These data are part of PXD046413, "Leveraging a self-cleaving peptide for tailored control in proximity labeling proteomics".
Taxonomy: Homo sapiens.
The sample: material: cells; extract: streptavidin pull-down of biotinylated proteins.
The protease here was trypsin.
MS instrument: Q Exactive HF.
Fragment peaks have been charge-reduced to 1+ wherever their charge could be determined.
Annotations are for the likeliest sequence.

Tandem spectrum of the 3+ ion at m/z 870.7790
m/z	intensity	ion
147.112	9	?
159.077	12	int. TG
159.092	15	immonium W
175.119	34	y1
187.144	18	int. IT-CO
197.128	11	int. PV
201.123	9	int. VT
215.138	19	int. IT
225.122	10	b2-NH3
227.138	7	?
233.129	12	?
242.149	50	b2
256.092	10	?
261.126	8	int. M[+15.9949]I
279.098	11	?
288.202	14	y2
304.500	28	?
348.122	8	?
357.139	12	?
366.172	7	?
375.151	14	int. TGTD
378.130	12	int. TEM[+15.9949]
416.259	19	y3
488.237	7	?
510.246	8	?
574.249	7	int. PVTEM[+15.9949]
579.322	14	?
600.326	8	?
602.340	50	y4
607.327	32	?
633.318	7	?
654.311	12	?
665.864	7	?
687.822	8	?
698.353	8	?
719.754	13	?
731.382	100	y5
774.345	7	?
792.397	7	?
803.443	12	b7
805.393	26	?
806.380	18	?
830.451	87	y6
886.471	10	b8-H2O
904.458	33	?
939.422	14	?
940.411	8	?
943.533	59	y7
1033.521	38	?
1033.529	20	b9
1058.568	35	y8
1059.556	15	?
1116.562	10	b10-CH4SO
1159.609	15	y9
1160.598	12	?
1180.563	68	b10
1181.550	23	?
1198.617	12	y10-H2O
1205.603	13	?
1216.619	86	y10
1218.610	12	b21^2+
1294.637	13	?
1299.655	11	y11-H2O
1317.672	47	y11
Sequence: LQVEHPVTEM[+15.9949]ITGTDLVEWQLR
Posterior probability: 0.99
Calculated mass: 2609.3159 Da; Error: -0.3 ppm; Explained intensity: 66%; Bonds covered: 15 of 21; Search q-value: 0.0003; Taxon: Homo sapiens